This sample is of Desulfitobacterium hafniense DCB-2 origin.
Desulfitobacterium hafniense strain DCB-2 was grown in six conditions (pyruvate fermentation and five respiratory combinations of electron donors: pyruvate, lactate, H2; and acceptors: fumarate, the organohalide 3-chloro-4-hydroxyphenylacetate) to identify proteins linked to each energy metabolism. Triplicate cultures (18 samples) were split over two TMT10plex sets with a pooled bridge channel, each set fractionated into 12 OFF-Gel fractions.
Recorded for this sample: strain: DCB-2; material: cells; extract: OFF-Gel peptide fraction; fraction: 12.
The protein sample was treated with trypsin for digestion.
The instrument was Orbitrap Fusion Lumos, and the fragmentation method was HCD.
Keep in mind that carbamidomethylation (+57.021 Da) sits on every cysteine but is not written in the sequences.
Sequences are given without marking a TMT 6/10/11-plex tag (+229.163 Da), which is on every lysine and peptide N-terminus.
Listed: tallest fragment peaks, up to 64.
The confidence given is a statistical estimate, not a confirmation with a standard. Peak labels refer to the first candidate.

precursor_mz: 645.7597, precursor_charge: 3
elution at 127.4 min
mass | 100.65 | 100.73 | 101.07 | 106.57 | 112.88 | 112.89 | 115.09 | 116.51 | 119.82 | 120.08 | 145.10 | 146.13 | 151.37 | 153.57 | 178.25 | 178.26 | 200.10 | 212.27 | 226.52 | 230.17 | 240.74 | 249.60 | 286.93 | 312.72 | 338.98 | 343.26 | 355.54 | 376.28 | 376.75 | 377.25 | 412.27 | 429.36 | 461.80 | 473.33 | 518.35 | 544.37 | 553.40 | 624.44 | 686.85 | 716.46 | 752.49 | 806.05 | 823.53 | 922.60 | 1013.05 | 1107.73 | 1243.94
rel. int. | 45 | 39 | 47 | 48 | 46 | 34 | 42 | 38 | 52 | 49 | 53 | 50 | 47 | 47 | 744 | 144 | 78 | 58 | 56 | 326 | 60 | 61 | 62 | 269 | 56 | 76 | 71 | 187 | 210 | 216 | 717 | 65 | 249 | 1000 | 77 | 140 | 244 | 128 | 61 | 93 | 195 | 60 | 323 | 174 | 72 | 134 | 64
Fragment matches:
immonium Q	101.07
intact tag	230.17
b1	343.26
y1	376.28
y2	473.33
y3	544.37
b3	553.40
b4	624.44
y5	716.46
b5	752.49
b6	823.53
b7	922.60
Interpretation: IPIAQAVLAIATAPK, probability 99%
Modified residues: only the fixed ones; Elemental formula: C85[13C]8H161N19[15N]2O22; Calculated monoisotopic mass: 1934.2334 Da; Mass error: +12.3 ppm; Species: Desulfitobacterium hafniense; Observed mass: 1934.257 Da